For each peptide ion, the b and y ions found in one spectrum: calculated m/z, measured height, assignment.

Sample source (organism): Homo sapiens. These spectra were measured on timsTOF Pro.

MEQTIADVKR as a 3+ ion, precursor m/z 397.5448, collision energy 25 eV
261.090(9)[b2] 303.214(16)[y2] 401.743(17)[y7^2] 402.282(16)[y3] 490.197(11)[b4] 517.309(12)[y4] 588.346(100)[y5] 701.430(30)[y6] 802.478(27)[y7]

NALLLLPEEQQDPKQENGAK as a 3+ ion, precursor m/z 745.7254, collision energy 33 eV
299.171(35)[b3] 389.214(45)[y4] 412.255(95)[b4] 518.257(34)[y5] 525.340(34)[b5] 638.424(38)[b6] 646.315(42)[y6] 799.376(36)[y14^2] 855.918(83)[y15^2] 871.463(34)[y8]
912.460(100)[y16^2] 969.002(71)[y17^2] 986.490(28)[y9] 1025.544(37)[y18^2] 1371.650(29)[y12]

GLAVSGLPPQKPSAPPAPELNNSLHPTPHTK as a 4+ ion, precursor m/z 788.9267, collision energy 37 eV
242.150(41)[b3] 248.160(56)[y2] 341.218(28)[b4] 385.219(23)[y3] 428.250(19)[b5] 482.272(36)[y4] 485.272(43)[b6] 583.320(30)[y5] 598.356(32)[b7] 623.320(48)[y11^2]
679.862(6)[y12^2] 680.373(52)[y6] 792.461(23)[b9] 792.910(46)[y14^2] 817.432(5)[y7] 876.955(32)[y16^2] 920.520(18)[b10] 925.481(100)[y17^2] 930.516(35)[y8] 954.533(70)[b20^2]
1004.516(14)[y19^2] 1017.548(33)[y9] 1053.042(45)[y20^2] 1131.591(24)[y10] 1278.172(33)[y24^2] 1303.737(59)[b14] 1336.214(50)[b27^2] 1584.813(52)[y14]

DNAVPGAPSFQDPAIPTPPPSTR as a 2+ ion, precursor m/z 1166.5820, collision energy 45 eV
301.114(76)[b3] 400.183(81)[b4] 557.304(72)[y5] 625.294(81)[b7] 654.357(100)[y6] 755.405(70)[y7] 852.457(77)[y8] 1084.506(64)[b11] 1199.533(26)[b12] 1480.707(10)[b15]

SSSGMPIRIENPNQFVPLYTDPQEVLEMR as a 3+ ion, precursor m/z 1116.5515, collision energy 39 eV
262.103(35)[b3] 450.165(37)[b5] 548.286(49)[y4] 647.354(47)[y5] 747.369(48)[y12^2] 756.367(31)[b14^2] 795.895(86)[y13^2] 816.403(19)[b8] 829.901(81)[b15^2] 845.429(19)[y14^2]
879.436(35)[b16^2] 929.487(63)[b9] 984.504(52)[b18^2] 1001.508(57)[y8] 1058.530(24)[b10] 1066.036(38)[b19^2] 1116.535(100)[y9] 1116.560(41)[b20^2] 1269.626(6)[b12] 1401.218(25)[y23^2]
1590.783(5)[y13]

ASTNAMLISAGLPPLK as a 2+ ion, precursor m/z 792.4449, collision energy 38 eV
260.197(12)[y2] 357.250(40)[y3] 374.167(31)[b4] 445.204(27)[b5] 454.302(100)[y4] 567.386(18)[y5] 576.245(33)[b6] 624.408(35)[y6] 689.329(14)[b7] 695.445(30)[y7]
782.477(78)[y8] 802.413(6)[b8] 895.561(13)[y9] 1008.645(27)[y10] 1017.503(16)[b11] 1130.587(14)[b12] 1139.686(17)[y11] 1210.723(3)[y12] 1324.766(11)[y13]

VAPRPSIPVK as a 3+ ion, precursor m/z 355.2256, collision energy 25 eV
246.181(47)[y2] 343.234(76)[y3] 447.282(78)[y8^2] 482.801(83)[y9^2] 521.319(100)[b5] 608.352(95)[b6] 640.403(55)[y6] 796.504(37)[y7] 818.488(43)[b8]

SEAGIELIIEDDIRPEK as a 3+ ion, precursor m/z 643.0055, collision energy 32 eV
217.082(59)[b2] 345.140(63)[b4] 557.791(33)[y9^2] 642.393(89)[y5] 670.875(33)[y11^2] 735.396(76)[y12^2] 757.420(74)[y6] 791.938(49)[y13^2] 820.449(79)[y14^2] 855.967(81)[y15^2]
872.447(96)[y7] 1001.490(61)[y8] 1114.574(21)[y9] 1227.658(100)[y10]

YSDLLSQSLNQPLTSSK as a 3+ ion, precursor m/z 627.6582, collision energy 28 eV
234.145(3)[y2] 251.103(9)[b2] 316.684(9)[y6^2] 321.177(14)[y3] 366.130(12)[b3] 422.225(13)[y4] 437.735(9)[y8^2] 479.214(19)[b4] 494.277(7)[y9^2] 535.309(4)[y5]
537.793(7)[y10^2] 592.298(21)[b5] 601.822(12)[y11^2] 632.361(100)[y6] 645.338(7)[y12^2] 679.330(12)[b6] 701.880(7)[y13^2] 758.422(5)[y14^2] 760.420(16)[y7] 807.388(8)[b7]
874.463(40)[y8] 894.420(10)[b8] 987.547(6)[y9] 1007.504(6)[b9] 1074.579(11)[y10] 1121.547(6)[b10] 1202.638(5)[y11] 1289.670(4)[y12]